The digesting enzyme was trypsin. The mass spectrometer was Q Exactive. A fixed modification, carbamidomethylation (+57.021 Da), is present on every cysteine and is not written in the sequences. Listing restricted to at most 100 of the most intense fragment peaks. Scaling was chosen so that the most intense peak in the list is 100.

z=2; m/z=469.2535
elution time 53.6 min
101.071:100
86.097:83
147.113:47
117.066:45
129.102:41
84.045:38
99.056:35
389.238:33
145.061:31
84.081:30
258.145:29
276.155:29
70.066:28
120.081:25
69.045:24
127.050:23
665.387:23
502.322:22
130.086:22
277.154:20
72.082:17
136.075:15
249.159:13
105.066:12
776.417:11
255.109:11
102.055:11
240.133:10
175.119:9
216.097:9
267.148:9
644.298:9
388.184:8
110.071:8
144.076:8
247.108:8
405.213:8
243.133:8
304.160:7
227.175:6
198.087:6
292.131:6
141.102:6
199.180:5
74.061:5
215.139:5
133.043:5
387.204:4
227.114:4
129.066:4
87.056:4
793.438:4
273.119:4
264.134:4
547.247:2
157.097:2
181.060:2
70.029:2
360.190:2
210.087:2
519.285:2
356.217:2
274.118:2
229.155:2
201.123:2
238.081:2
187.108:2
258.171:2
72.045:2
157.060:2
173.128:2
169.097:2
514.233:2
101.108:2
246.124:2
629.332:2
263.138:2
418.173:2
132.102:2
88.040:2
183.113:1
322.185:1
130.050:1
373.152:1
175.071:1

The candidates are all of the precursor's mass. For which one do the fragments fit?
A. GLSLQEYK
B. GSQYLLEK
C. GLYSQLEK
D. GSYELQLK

GSQYLLEK (B).

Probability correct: 0.99
Fragment annotation:
147.113,y1+
276.155,y2+
389.238,y3+
502.322,y4+
665.387,y5+
793.438,y6+
145.061,b2+
273.119,b3+
129.102,y1-H2O+
130.086,y1-NH3+
258.145,y2-H2O+
776.417,y6-NH3+
127.050,b2-H2O+
255.109,b3-H2O+
418.173,b4-H2O+
117.066,a2+
198.087,int(SQ-H2O)
199.180,int(LL-CO)
215.139,int(LE-CO)
216.097,int(SQ)
227.175,int(LL)
243.133,int(LE)
249.159,int(YL-CO)
264.134,int(QY-CO)
277.154,int(YL)
292.131,int(QY)
356.217,int(LLE)
405.213,int(QYL)
84.045,immonium E-H2O
84.081,immonium K-NH3
86.097,immonium L/I
101.071,immonium Q
101.108,immonium K
102.055,immonium E
136.075,immonium Y